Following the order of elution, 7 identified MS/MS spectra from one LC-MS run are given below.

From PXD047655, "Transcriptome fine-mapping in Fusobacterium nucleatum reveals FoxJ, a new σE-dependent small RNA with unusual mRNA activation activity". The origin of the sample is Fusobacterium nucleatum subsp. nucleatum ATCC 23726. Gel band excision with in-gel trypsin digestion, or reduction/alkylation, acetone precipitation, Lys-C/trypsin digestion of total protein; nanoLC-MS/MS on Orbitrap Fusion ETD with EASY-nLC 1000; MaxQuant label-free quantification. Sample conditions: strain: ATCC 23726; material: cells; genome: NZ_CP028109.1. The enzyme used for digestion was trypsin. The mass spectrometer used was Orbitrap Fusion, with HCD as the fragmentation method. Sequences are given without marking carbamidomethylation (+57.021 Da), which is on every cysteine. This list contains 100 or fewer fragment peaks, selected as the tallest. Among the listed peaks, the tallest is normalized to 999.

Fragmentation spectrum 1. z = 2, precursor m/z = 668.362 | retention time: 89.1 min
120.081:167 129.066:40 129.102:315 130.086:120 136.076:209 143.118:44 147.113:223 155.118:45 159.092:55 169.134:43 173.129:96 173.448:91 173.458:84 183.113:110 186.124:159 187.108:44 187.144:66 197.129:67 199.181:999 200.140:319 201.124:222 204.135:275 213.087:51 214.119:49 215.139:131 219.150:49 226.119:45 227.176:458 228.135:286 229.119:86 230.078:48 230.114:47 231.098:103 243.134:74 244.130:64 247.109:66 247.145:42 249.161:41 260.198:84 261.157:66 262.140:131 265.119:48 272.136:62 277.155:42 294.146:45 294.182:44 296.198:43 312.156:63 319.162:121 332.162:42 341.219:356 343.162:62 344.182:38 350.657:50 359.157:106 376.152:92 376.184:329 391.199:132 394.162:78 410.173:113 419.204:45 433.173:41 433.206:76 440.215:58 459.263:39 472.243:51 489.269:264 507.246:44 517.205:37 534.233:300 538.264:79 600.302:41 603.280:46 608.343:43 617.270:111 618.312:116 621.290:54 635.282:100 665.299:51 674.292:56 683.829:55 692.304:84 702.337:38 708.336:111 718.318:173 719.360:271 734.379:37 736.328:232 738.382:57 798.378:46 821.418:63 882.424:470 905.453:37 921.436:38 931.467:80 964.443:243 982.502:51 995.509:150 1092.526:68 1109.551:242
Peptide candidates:
#1 IINLYTELNDK - confident, 99%
Mods: none | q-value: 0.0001 | Species: Fusobacterium nucleatum
Peak labels: {"199.181": "a2+", "882.424": "y7+", "227.176": "b2+", "341.219": "b3+", "376.184": "y3+", "200.140": "int(IN-CO)", "129.102": "y1-H2O+", "228.135": "int(IN)", "719.360": "y6+", "489.269": "y4+", "1109.551": "y9+", "147.113": "y1+", "136.076": "imm. Y", "995.509": "y8+", "391.199": "int(NLY)", "262.140": "y2+", "215.139": "int(EL-CO)", "130.086": "y1-NH3+", "618.312": "y5+", "359.157": "y3-NH3+", "231.098": "int(TE)", "376.152": "int(YTE-H2O)", "394.162": "int(YTE)", "433.206": "y7-NH3++", "243.134": "int(EL)", "1092.526": "y9-NH3+", "247.109": "int(YT-H2O)", "244.130": "y2-H2O+", "343.162": "int(LND)", "213.087": "int(TE-H2O)", "472.243": "y4-NH3+", "230.078": "int(ND)", "265.119": "int(YT)", "507.246": "int(LYTE)", "277.155": "int(LY)", "600.302": "y5-H2O+", "249.161": "int(LY-CO)", "702.337": "y6-NH3+", "344.182": "int(TEL)"}

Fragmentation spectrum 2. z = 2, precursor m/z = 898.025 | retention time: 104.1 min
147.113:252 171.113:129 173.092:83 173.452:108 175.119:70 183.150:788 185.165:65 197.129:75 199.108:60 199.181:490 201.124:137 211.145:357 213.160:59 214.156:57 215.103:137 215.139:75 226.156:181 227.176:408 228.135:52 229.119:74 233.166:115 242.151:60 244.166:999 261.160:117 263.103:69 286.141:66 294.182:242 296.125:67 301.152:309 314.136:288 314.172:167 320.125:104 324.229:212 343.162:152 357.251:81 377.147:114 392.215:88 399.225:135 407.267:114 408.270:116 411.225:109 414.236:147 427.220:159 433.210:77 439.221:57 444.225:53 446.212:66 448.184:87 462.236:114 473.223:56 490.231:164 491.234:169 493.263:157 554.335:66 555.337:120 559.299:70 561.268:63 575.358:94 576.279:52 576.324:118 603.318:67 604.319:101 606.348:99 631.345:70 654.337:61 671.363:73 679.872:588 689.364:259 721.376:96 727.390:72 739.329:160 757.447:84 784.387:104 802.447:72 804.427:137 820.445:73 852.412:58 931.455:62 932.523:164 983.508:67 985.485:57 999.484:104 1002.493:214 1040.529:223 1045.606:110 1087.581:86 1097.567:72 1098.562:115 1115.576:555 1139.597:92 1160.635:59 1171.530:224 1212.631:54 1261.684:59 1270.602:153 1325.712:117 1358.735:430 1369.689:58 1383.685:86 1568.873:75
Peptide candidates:
#1 IIPIPTDIKNDFALPK - confident, 99%
Mods: none | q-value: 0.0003 | Species: Fusobacterium nucleatum
Peak labels: {"244.166": "y2+", "679.872": "y12++", "199.181": "a2+", "1358.735": "y12+", "227.176": "b2+", "314.136": "int(PTD)", "147.113": "y1+", "324.229": "b3+", "226.156": "y2-H2O+", "932.523": "y8+", "427.220": "int(IPTD)", "804.427": "y7+", "377.147": "int(NDF)", "1045.606": "y9+", "575.358": "y5+", "448.184": "int(NDFA)", "357.251": "y3+", "1568.873": "y14+", "671.363": "y12-NH3++", "631.345": "y11++", "296.125": "int(PTD-H2O)", "1160.635": "y10+", "1261.684": "y11+"}
Probably mixed in: VDVLTEVGYVDITGTSK (2+, m/z 898.47): b2+ 215.103, b3+ 314.172, y4+ 392.215, y5+ 493.263, y6+ 606.348, y7+ 721.376, y8+ 820.445, y9+ 983.508, y10+ 1040.529, y11+ 1139.597, y13+ 1369.689

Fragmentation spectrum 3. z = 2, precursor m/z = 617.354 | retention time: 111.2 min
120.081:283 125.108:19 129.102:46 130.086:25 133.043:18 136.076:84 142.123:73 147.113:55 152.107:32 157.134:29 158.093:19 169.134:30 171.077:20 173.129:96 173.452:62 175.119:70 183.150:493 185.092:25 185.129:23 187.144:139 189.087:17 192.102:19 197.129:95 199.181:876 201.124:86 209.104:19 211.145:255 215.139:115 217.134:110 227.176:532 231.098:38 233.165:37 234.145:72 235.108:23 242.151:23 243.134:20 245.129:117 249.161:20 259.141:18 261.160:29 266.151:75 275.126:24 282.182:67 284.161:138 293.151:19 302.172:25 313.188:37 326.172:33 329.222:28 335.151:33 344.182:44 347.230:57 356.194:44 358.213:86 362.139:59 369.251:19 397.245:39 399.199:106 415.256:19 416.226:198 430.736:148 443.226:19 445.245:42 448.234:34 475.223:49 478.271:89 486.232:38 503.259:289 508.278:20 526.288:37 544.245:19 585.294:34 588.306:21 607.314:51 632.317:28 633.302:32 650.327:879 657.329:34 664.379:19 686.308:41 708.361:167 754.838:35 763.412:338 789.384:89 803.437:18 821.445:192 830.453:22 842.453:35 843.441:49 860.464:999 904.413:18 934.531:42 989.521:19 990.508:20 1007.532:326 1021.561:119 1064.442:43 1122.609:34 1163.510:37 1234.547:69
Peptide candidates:
#1 IIFPIFSPSGR - confident, 99%
Mods: none | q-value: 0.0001 | Species: Fusobacterium nucleatum
Peak labels: {"860.464": "y8+", "650.327": "y6+", "199.181": "a2+", "227.176": "b2+", "183.150": "int(PI-CO)", "763.412": "y7+", "1007.532": "y9+", "503.259": "y5+", "120.081": "imm. F", "211.145": "int(PI)", "416.226": "y4+", "430.736": "y8++", "245.129": "int(FP)", "217.134": "int(FP-CO)", "399.199": "y4-NH3+", "358.213": "int(IFP)", "175.119": "y1+", "843.441": "y8-NH3+", "445.245": "int(PIFS)", "486.232": "y5-NH3+", "233.165": "int(IF-CO)", "842.453": "y8-H2O+", "633.302": "y6-NH3+", "261.160": "int(IF)", "632.317": "y6-H2O+", "185.092": "int(SP)", "235.108": "int(FS)", "990.508": "y9-NH3+", "989.521": "y9-H2O+", "158.093": "y1-NH3+"}
Probably mixed in: LTSILTEMLSK (2+, m/z 618.35): y1+ 147.113, b2+ 215.139, y2+ 234.145, b3+ 302.172, y3+ 347.230, b4+ 415.256, y4+ 478.271, y5+ 607.314, y6+ 708.361, y7+ 821.445, y8+ 934.531, y9+ 1021.561, y10+ 1122.609

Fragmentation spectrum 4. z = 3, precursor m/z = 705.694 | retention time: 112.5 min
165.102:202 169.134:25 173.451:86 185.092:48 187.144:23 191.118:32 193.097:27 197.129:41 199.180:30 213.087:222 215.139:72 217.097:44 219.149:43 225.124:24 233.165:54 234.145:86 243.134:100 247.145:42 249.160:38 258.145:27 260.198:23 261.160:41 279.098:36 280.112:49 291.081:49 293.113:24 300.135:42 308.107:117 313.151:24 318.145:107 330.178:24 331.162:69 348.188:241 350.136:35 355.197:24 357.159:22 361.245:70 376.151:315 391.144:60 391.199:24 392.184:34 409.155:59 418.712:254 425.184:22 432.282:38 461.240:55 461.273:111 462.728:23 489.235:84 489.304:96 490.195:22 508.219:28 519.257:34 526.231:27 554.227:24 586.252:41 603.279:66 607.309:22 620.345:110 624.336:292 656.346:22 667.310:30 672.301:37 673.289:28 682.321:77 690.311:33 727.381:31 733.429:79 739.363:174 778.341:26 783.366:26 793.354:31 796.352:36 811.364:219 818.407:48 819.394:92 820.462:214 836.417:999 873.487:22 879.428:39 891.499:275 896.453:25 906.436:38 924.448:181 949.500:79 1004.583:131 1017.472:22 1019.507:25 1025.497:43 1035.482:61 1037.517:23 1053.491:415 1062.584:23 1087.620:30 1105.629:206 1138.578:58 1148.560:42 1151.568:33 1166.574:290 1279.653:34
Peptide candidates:
#1 KEGFGYELELIPDYLNSK - confident, 99%
Mods: none | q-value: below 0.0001 | Species: Fusobacterium nucleatum
Peak labels: {"836.417": "y7+", "1053.491": "b9+", "376.151": "int(PDY)", "624.336": "y5+", "1166.574": "b10+", "418.712": "y7++", "348.188": "y3+", "213.087": "int(PD)", "811.364": "b7+", "924.448": "b8+", "739.363": "y6+", "461.273": "y4+", "243.134": "int(EL)", "819.394": "y7-NH3+", "234.145": "y2+", "489.235": "int(IPDY)", "949.500": "y8+", "682.321": "b6+", "215.139": "int(EL-CO)", "331.162": "y3-NH3+", "603.279": "int(PDYLN)", "1035.482": "b9-H2O+", "1138.578": "a10+", "818.407": "y7-H2O+", "185.092": "int(PD-CO)", "1025.497": "a9+", "1148.560": "b10-H2O+", "906.436": "b8-H2O+", "279.098": "int(DY)", "350.136": "int(GYE)", "1279.653": "b11+", "519.257": "b5+", "392.184": "int(DYL)", "690.311": "int(PDYLNS)", "793.354": "b7-H2O+", "258.145": "b2+", "783.366": "a7+", "896.453": "a8+", "391.199": "int(YLN)", "225.124": "int(EL-H2O)", "293.113": "int(YE)", "330.178": "y3-H2O+", "462.728": "b8++", "1062.584": "y9+", "607.309": "y5-NH3+", "425.184": "int(GFGY)"}

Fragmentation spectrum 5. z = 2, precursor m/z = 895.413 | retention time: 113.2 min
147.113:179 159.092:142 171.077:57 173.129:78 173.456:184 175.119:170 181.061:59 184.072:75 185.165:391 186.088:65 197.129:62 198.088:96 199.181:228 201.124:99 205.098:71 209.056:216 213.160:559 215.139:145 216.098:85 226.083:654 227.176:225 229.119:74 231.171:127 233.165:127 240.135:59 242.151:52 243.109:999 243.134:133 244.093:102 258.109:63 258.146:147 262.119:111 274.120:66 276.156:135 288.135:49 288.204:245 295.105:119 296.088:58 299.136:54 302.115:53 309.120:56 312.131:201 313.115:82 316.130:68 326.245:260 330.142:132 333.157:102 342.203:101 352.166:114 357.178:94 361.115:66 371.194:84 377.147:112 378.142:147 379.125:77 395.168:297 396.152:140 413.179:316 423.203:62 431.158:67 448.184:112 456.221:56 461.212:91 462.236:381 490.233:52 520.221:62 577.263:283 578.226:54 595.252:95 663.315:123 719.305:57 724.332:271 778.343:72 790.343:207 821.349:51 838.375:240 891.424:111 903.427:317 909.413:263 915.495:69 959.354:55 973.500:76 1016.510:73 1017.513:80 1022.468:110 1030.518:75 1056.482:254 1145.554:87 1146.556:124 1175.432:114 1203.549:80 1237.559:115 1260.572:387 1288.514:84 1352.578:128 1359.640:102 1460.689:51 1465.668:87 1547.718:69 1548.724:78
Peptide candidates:
#1 NQSTVGFFANFDWEK - confident, 99%
Mods: none | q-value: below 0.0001 | Species: Fusobacterium nucleatum
Peak labels: {"243.109": "b2+", "226.083": "b2-NH3+", "1260.572": "y10+", "462.236": "y3+", "413.179": "b4-H2O+", "577.263": "y4+", "724.332": "y5+", "909.413": "y7+", "1056.482": "y8+", "838.375": "y6+", "312.131": "b3-H2O+", "147.113": "y1+", "258.146": "y2-H2O+", "159.092": "imm. W", "276.156": "y2+", "330.142": "b3+", "352.166": "int(GFF)", "377.147": "int(NFD)", "448.184": "int(ANFD)", "1359.640": "y11+", "333.157": "int(FAN)", "313.115": "b3-NH3+", "1203.549": "y9+", "1548.724": "y13+ isotope", "1547.718": "y13+", "431.158": "int(DWE)", "423.203": "int(GFFA)", "578.226": "int(FDWE)", "1460.689": "y12+", "821.349": "y6-NH3+"}
Probably mixed in: VILLDSQMLDMEDLR (2+, m/z 895.96): y1+ 175.119, b2+ 213.160, y2+ 288.204, b3+ 326.245, y5+ 663.315, y6+ 778.343, y7+ 891.424, y8+ 1022.468, y10+ 1237.559, y11+ 1352.578, y12+ 1465.668

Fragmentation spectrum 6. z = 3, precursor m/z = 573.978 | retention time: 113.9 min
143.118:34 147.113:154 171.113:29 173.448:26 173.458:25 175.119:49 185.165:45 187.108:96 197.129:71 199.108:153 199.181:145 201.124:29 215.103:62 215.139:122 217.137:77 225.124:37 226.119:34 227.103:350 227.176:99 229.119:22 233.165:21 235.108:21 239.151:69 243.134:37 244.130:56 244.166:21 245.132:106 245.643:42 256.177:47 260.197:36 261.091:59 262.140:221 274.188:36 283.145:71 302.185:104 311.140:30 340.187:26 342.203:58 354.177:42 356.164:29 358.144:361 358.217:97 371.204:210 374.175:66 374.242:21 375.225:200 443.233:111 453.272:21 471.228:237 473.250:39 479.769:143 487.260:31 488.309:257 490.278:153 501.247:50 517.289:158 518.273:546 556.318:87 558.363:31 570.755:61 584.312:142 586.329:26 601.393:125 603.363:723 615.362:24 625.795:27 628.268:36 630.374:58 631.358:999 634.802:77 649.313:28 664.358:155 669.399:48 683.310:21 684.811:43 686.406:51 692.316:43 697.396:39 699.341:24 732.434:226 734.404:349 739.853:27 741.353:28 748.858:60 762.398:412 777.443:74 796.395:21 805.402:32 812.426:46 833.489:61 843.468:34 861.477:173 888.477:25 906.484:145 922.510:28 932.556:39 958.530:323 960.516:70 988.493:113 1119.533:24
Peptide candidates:
#1 VRDFIMPEMILLDK - confident, 99%
Mods: none | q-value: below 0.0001 | Species: Fusobacterium nucleatum
Peak labels: {"631.358": "b5+", "603.363": "a5+", "518.273": "b4+", "762.398": "b6+", "358.144": "int(MPE)", "227.103": "int(PE)", "734.404": "a6+", "958.530": "y8+", "488.309": "y4+", "471.228": "int(IMPE)", "732.434": "y6+", "262.140": "y2+", "371.204": "b3+", "375.225": "y3+", "861.477": "y7+", "147.113": "y1+", "199.108": "int(PE-CO)", "490.278": "a4+", "199.181": "int(IL-CO)", "479.769": "y8++", "584.312": "int(PEMIL)", "601.393": "y5+", "988.493": "b8+", "245.132": "int(IM)", "227.176": "int(IL)", "358.217": "int(MIL)", "217.137": "int(IM-CO)", "239.151": "b2-NH3+", "374.175": "int(EMI)", "261.091": "int(EM)", "342.203": "int(LLD)", "244.130": "y2-H2O+", "501.247": "b4-NH3+", "256.177": "b2+", "354.177": "b3-NH3+", "697.396": "int(PEMILL)", "843.468": "y7-H2O+", "487.260": "int(EMIL)", "201.124": "int(LD-CO)", "356.164": "int(EMI-H2O)", "1119.533": "b9+", "229.119": "int(LD)"}
Probably mixed in: EIELFGWVR (2+, m/z 574.81): y1+ 175.119, b2+ 243.134, y2+ 274.188, y4+ 517.289, y5+ 664.358, y6+ 777.443, y7+ 906.484

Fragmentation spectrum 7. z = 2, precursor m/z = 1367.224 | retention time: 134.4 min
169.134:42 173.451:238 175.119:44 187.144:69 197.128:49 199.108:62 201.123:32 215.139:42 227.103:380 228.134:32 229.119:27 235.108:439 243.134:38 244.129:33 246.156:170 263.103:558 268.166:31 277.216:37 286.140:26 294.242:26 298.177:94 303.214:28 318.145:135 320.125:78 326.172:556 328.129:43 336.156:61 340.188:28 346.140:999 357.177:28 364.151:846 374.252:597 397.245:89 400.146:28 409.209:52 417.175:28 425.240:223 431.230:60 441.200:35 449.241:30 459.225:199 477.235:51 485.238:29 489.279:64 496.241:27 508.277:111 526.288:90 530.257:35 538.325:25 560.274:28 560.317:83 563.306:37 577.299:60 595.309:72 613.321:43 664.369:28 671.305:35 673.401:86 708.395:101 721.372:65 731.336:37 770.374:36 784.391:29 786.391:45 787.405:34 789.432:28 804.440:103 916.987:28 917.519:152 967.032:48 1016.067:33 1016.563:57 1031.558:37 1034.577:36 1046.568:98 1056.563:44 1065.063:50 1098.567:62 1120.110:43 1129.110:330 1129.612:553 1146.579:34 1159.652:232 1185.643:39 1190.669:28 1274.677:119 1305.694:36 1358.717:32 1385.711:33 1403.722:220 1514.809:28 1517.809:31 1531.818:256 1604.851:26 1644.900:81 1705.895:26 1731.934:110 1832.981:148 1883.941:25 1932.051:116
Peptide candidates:
#1 DFTIPEVVTSIKEDIELMLADARK - confident, 99%
Mods: none | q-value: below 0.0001 | Species: Fusobacterium nucleatum
Peak labels: {"346.140": "b3-H2O+", "364.151": "b3+", "374.252": "y3+", "263.103": "b2+", "326.172": "int(PEV)", "1129.612": "y20++ isotope", "235.108": "a2+", "227.103": "int(PE)", "1129.110": "y20++", "1531.818": "y13+", "1159.652": "y10+", "425.240": "int(PEVV)", "1403.722": "y12+", "459.225": "b4-H2O+", "917.519": "y8+", "1832.981": "y16+", "1274.677": "y11+", "1932.051": "y17+", "1731.934": "y15+", "804.440": "y7+", "1046.568": "y9+", "526.288": "int(PEVVT)", "673.401": "y6+", "560.317": "y5+", "1644.900": "y14+", "187.144": "int(TI-CO)", "489.279": "y4+", "199.108": "int(PE-CO)", "336.156": "a3+", "1016.563": "y18++ isotope", "477.235": "b4+", "197.128": "int(TI-H2O)", "1120.110": "y20-H2O++", "613.321": "int(PEVVTS)", "215.139": "int(TI)", "1185.643": "y21++", "243.134": "int(IE)", "1016.067": "y18++", "1385.711": "y12-H2O+", "201.123": "int(VT)", "1358.717": "precursor-NH3++", "449.241": "a4+", "784.391": "b7-H2O+", "916.987": "y16++", "303.214": "y2+", "340.188": "int(IPE)", "229.119": "int(EV)"}
Probably mixed in: SNTNIFAQLIDDVNGVTLVSASTIDK (2+, m/z 1368.20): b4+ 417.175, b5+ 530.257, y5+ 563.306, y7+ 721.372, y10+ 1034.577, y12+ 1190.669